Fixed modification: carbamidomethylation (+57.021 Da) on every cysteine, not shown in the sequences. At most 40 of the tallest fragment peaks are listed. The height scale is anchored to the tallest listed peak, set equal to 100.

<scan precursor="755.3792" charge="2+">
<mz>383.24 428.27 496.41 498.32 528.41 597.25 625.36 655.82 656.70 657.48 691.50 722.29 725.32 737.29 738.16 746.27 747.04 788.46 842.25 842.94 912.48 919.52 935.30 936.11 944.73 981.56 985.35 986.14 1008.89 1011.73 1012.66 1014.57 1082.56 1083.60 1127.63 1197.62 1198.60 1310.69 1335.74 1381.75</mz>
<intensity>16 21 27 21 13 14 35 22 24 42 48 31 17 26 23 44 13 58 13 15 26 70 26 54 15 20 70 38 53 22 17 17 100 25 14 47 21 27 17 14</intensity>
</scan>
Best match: KALDYMYEIAHR
Conf.: 99%
Intensity explained: 52%; Organism: Staphylococcus aureus; Observed mass: 1508.744 Da; Order taken from the database: A10-H11
Labelled peaks:
383.24 y3
428.27 b4
496.41 y4
625.36 y5
655.82 y10++
691.50 y11++
722.29 b6
746.27 precursor-H2O++
788.46 y6
919.52 y7
1014.57 b8
1082.56 y8
1083.60 y8 13C
1127.63 b9
1197.62 y9
1310.69 y10
1335.74 b11
1381.75 y11

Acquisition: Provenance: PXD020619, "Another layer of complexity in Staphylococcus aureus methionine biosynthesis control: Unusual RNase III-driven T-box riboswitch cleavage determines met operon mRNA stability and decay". Derived from Staphylococcus aureus subsp. aureus str. Newman. Conditions of this sample: strain: Newman; material: cells; medium: chemically defined medium without methionine; treatment: methionine addition after methionine deprivation; dose: 10 mM methionine. The digest was prepared with trypsin. Fragments were measured at unit resolution, so match them within 0.5 m/z.